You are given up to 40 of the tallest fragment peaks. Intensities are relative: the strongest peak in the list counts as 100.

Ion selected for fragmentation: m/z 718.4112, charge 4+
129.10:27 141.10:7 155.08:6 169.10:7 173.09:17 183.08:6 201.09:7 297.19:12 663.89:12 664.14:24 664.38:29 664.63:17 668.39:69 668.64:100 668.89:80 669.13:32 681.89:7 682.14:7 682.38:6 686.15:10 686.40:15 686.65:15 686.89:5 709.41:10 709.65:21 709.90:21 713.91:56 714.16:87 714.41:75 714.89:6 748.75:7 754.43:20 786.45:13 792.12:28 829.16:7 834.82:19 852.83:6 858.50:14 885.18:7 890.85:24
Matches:
* EAPAKLSLWQRFLGLFGIRPSKNNK (0.60)
Fragment assignments: 129.10 = y1-H2O, 173.09 = a2, 183.08 = b2-H2O, 201.09 = b2, 297.19 = int PAK, 668.39 = y23++++, 668.64 = y23++++ isotope, 668.89 = y23++++ 2nd isotope, 669.13 = y23++++ 3rd isotope, 686.15 = y24++++, 686.40 = y24++++ isotope, 686.65 = y24++++ 2nd isotope, 713.91 = precursor-H2O++++, 714.16 = precursor-NH3++++, 714.41 = precursor-NH3++++ isotope, 754.43 = y19+++, 792.12 = y20+++, 834.82 = y21+++, 858.50 = y22+++, 890.85 = y23+++

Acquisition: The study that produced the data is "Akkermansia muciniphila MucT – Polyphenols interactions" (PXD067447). The sample was obtained from Akkermansia muciniphila ATCC BAA-835. Experimental condition: strain: MucT (ATCC BAA-835); material: cells; medium: basal medium; treatment: vehicle control; time: 21 h. The proteins were cleaved with trypsin. The peptide ions were fragmented by HCD; the mass spectrometer was Orbitrap Exploris 480.